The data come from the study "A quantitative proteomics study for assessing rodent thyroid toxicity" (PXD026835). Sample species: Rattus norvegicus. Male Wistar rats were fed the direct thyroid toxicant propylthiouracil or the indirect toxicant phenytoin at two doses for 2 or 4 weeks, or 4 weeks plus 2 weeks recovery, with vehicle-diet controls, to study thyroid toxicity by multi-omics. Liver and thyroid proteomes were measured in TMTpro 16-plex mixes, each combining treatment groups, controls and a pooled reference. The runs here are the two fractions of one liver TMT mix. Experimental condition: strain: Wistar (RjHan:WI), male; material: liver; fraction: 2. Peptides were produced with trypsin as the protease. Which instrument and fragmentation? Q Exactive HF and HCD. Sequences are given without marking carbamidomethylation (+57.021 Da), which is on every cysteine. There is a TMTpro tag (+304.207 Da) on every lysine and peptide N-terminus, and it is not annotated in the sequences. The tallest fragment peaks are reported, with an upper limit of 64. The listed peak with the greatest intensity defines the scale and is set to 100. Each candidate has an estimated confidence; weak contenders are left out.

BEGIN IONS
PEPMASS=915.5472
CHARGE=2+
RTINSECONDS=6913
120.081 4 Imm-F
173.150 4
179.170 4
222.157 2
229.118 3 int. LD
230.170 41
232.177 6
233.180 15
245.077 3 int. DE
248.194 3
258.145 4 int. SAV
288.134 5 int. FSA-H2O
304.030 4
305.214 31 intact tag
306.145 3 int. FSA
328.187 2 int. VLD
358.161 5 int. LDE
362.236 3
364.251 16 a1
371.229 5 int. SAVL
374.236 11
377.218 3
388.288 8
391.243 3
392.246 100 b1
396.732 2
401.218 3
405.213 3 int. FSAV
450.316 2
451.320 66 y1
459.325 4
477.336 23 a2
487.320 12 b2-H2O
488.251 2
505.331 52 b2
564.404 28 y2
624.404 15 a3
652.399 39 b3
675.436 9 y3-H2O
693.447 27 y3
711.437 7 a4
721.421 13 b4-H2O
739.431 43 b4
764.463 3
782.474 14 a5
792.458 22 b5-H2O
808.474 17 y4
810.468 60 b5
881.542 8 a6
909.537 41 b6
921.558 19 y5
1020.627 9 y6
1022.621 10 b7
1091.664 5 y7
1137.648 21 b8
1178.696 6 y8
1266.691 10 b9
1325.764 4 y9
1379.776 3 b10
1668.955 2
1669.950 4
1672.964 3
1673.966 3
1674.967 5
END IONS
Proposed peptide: SIFSAVLDELK
Certainty: 99%
Other candidates: n/a
Modifications: only the fixed ones; Chemical formula: C72[13C]14H142N14[15N]4O24; Monoisotopic mass: 1829.0795 Da; Mass error: +0.2 ppm; Measured neutral mass: 1829.080 Da